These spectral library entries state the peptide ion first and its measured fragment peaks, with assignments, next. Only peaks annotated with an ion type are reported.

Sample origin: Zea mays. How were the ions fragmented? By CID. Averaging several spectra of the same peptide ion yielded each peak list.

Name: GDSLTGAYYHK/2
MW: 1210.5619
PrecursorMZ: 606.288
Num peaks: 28
242.073 5 b3-H2O+
260.082 12 b3+
266.156 4 y2-H2O+
284.166 12 y2+
301.123 3 YH internal
345.171 5 a4+
355.154 7 b4-H2O+
373.165 4 b4+
420.199 5 y7++
446.217 3 a5+
447.227 12 y3+
456.200 6 b5-H2O+
474.211 9 b5+
476.740 4 y8++
511.250 6 y9-H2O++
520.255 7 y9++
577.768 3 y10++
584.258 3 b7-H2O+
597.274 11 parent-H2O++
602.269 3 b7+
610.288 14 y4+
681.325 14 y5+
738.345 73 y6+
821.380 9 y7-H2O+
839.392 100 y7+
952.475 12 y8+
1039.506 7 y9+
1065.449 3 b10+
Probability: 99%

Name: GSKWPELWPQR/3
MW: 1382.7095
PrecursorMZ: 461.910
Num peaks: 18
159.094 17 immonium W
175.122 3 y1+
200.619 3 y3++
285.145 2 y4-NH3++
303.177 3 y2+
383.209 2 y3-NH3+
399.716 2 b7++
400.239 100 y3+
459.237 6 b4+
492.751 2 b8++
586.316 35 y4+
587.312 7 y4+ iso1
685.337 15 b6+
699.399 12 y5+
700.393 2 y5+ iso1
770.424 2 a7+
780.408 9 b7-H2O+
798.424 34 b7+
Probability: 99%

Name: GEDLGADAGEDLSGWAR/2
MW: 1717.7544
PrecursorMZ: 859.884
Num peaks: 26
302.092 51 b3+
387.180 23 a4+
415.175 27 b4+
432.226 11 y3+
472.195 31 b5+
489.247 28 y4+
515.237 21 a6+
543.232 59 b6+
576.281 47 y5+
640.249 20 b7-H2O+
652.786 12 y13++
658.259 49 b7+
689.363 25 y6+
709.327 31 y14++
711.282 16 b8-H2O+
766.842 21 y15++
786.314 15 b9+
804.388 45 y7+
850.868 35 parent-H2O++
915.356 18 b10+
933.429 28 y8+
990.450 100 y9+
1061.488 57 y10+
1176.512 61 y11+
1247.551 21 y12+
1304.571 43 y13+
Probability: 99%